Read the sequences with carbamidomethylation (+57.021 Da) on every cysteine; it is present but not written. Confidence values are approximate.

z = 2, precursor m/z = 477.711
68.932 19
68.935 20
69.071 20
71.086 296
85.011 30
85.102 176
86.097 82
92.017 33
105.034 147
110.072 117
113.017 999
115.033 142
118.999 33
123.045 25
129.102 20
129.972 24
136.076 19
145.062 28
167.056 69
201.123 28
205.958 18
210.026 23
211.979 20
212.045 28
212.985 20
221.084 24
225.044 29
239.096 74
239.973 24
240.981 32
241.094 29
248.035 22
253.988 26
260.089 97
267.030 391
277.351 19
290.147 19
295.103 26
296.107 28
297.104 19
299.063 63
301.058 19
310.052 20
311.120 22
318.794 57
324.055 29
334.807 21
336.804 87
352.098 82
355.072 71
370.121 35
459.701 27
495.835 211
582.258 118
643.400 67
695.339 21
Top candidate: SGDIYEDR
Confidence in the match: 0.90
Intensity explained: 9%
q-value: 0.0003
Residues whose order the peaks leave open: S1-G2, Y5-E6, D7-R8
Identified fragments: 86.097: Imm-L/I, 136.076: Imm-Y, 145.062: b2+, 260.089: b3+, 290.147: y2+, 582.258: y4+, 695.339: y5+

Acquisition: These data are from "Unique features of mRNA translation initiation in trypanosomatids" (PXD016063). Organisms in this study: Leishmania tarentolae and Trypanosoma cruzi strain CL Brener. The study determines the cryo-EM structure of the 43S pre-initiation complex from Trypanosoma cruzi and compares features with mammals. Mass spectrometry identified the protein composition of purified initiation complexes, including a kinetoplastid-specific DDX60-like helicase. Protease: trypsin. What were the spectra measured on? Q Exactive.